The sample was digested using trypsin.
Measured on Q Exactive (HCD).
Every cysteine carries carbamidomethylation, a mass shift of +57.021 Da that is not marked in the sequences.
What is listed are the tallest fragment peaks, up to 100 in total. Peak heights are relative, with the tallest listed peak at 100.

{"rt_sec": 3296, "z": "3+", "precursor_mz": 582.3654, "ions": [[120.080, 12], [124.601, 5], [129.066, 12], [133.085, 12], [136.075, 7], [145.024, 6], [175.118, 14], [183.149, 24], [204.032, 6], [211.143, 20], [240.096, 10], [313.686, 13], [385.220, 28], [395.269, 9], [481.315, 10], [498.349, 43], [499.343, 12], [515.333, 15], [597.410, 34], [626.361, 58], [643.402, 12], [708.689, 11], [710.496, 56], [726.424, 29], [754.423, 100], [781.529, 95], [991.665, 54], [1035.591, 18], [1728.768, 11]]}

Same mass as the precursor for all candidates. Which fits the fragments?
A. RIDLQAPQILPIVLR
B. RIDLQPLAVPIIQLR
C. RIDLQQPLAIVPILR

Candidate C.

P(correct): 99%
What each peak is:
175.12  y1
498.35  y4
597.41  y5
710.50  y6
781.53  y7
991.67  y9
385.22  b3
626.36  b5
313.69  b5^2+
754.42  b6
1035.59  b9
481.32  y4-17
726.42  a6
183.15  int PL-28
211.14  int PL
395.27  int PLAI